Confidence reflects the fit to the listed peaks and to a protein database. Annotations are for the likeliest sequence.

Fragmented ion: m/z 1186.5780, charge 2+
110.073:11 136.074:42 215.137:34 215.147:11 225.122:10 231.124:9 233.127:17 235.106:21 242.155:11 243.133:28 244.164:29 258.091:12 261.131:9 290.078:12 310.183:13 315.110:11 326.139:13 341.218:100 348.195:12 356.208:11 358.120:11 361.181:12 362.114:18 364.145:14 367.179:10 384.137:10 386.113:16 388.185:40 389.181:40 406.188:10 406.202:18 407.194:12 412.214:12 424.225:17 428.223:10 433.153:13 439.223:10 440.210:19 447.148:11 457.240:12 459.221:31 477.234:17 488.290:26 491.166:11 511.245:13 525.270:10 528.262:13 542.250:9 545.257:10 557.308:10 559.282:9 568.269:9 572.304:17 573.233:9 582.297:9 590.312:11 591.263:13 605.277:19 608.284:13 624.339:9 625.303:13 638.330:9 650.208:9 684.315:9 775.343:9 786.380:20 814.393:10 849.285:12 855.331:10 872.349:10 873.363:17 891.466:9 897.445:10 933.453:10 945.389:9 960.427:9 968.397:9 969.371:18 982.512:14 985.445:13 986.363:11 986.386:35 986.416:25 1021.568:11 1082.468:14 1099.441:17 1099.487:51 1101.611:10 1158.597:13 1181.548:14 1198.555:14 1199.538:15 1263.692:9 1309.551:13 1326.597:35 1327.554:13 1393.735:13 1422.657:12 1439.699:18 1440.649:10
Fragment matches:
341.218 int. LQV
1099.487 y9
136.074 Imm-Y
388.185 b3-H2O
1326.597 y11
986.386 y8
215.137 a2
459.221 b4-H2O
243.133 b2
1439.699 y12
362.114 int. NSC[+57.0215]
406.202 b3
969.371 y8-NH3
572.304 b5-H2O
424.225 y3
477.234 b4
1082.468 y9-NH3
1198.555 y10
1181.548 y10-NH3
625.303 y5
511.245 y4
591.263 y10-NH3++
457.240 int. LQNT
407.194 y3-NH3
1422.657 y12-NH3
590.312 b5
225.122 b2-H2O
855.331 y7-NH3
872.349 y7
933.453 b8
814.393 b7-H2O
968.397 y8-H2O
Top hit: EIYALQNTLQVLNSC[+57.0215]NSNYK [very strong, 99%]
Modified residues: carbamidomethylation on C15 | Calculated monoisotopic mass: 2371.1478 Da | Share of listed intensity explained: 45% | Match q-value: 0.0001 | Precursor neutral mass: 2371.141 Da | Order taken from the database: E1-I2, Q6-T8, S14-C15, N18-K20

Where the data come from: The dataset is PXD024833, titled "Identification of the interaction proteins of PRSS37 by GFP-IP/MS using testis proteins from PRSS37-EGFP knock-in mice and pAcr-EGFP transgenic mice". Biological source: Mus musculus. Recorded for this sample: material: testis; genotype: PRSS37-EGFP knock-in heterozygous; extract: anti-GFP immunoprecipitation. Proteins were subjected to digestion with trypsin. Instrument: TripleTOF 5600.